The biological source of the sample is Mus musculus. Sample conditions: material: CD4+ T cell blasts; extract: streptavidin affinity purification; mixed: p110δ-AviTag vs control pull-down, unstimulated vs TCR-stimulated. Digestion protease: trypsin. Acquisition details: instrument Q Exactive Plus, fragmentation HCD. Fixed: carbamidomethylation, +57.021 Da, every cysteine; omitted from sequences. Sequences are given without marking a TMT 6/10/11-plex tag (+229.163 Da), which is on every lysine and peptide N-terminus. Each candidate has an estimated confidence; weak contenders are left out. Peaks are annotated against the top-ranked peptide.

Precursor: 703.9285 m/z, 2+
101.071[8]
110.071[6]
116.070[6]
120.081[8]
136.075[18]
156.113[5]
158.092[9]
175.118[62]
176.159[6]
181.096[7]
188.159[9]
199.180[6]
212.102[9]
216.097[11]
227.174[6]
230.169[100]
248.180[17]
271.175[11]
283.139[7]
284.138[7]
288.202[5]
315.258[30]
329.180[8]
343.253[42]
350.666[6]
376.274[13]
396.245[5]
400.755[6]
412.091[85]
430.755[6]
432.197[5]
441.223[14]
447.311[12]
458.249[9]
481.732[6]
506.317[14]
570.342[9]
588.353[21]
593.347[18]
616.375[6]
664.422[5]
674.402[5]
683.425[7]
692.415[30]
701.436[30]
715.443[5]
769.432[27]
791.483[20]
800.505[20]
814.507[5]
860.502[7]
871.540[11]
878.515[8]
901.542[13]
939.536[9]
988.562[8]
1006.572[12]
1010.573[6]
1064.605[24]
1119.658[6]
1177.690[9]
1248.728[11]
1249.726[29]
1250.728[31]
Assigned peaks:
- 101.071: immonium Q
- 136.075: immonium Y
- 158.092: y1-NH3
- 175.118: y1
- 230.169: whole tag
- 271.175: y2-NH3
- 288.202: y2
- 315.258: a1
- 329.180: SQL internal
- 343.253: b1
- 506.317: b2
- 593.347: b3
- 616.375: y5
- 664.422: a4
- 674.402: b4-H2O
- 692.415: b4
- 715.443: y6
- 791.483: b5
- 814.507: y7
- 860.502: b6-H2O
- 878.515: b6
- 901.542: y8
- 988.562: b7-H2O
- 1006.572: b7
- 1064.605: y9
- 1119.658: b8
What it could be:
#1 LYSVVSQLIR (confidence 0.99)
Molecular formula: C62[13C]4H112N15[15N]O17
Precursor error: -5.1 ppm
Matched intensity: 49%
Backbone bonds with an ion: 9 of 9
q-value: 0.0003
Source protein: Ubiquitin carboxyl-terminal hydrolase 9X (Usp9x, P70398)
Taxon: Mus musculus